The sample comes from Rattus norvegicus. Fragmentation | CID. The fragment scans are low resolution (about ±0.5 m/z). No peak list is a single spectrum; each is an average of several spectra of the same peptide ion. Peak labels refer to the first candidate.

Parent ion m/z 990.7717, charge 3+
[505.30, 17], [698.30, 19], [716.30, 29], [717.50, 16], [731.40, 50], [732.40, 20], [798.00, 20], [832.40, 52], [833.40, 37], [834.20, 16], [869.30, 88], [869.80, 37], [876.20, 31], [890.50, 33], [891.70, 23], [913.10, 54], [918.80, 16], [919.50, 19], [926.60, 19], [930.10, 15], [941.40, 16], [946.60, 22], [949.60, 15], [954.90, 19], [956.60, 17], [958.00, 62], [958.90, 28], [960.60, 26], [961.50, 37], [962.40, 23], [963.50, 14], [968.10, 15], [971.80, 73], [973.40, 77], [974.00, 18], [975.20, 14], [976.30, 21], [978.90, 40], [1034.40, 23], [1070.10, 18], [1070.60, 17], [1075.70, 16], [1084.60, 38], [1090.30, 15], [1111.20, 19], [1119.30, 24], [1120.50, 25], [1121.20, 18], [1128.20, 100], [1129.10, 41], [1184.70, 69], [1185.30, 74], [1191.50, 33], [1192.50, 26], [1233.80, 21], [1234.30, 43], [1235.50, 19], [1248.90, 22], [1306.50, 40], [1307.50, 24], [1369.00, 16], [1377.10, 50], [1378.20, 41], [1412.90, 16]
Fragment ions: 505.30 y(5), 731.40 y(7), 832.40 y(8), 961.50 y(9), 1090.30 y(10), 1191.50 y(11), 1306.50 y(12), 798.00 y(14)²⁺, 869.30 y(16)²⁺, 926.60 y(17)²⁺, 1034.40 y(19)²⁺, 1084.60 y(20)²⁺, 1128.20 y(21)²⁺, 1184.70 y(22)²⁺, 1248.90 y(23)²⁺, 716.30 b(6), 890.50 b(16)²⁺, 941.40 b(17)²⁺, 1070.10 b(19)²⁺, 1120.50 b(20)²⁺, 1233.80 b(22)²⁺, 1377.10 b(25)²⁺, 1412.90 b(26)²⁺, 698.30 b(6)-H2O, 973.40 b(9)-H2O, 732.40 y(7) 13C, 962.40 y(9) 13C, 1192.50 y(11) 13C, 1307.50 y(12) 13C
Interpretation: SEEEKLSTSQDAAC[Carbamidomethyl]KDTEETPESAEAK
Chance of being right: 99%
Theoretical neutral mass: 2969.2931 Da
Matched intensity: 51%